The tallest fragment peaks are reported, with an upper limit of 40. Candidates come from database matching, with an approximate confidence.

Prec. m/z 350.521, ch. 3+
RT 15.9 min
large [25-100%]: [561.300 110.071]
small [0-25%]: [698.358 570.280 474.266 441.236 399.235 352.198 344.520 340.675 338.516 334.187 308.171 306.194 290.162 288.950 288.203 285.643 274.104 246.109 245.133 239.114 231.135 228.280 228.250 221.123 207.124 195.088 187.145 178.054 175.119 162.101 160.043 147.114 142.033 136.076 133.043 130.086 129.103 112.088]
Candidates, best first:
- HTLHSE[+57.0215]IR (confidence 0.90)
Modified residues: carbamidomethylation on E6 | Formula: C44H72N16O14 | Theoretical neutral mass: 1048.5414 Da | Measured neutral mass: 1048.541 Da | Order not shown by the fragments: H1-T2
Marked peaks: 110.071 (Imm-H), 561.300 (y4), 239.114 (b2), 175.119 (y1), 474.266 (y3), 698.358 (y5), 344.520 (precursor-H2O(3+)), 340.675 (y5-H2O(2+)), 245.133 (b4(2+)), 352.198 (b3), 274.104 (int SE[+57.0215]), 334.187 (b3-H2O), 288.203 (y2), 112.088 (Imm-R-NH3), 246.109 (int SE[+57.0215]-CO)

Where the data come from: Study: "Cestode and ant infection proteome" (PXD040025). Organism(s): Temnothorax nylanderi. Digestion was done with trypsin. Mass spectrometer: Q Exactive HF. Fragmentation method: HCD.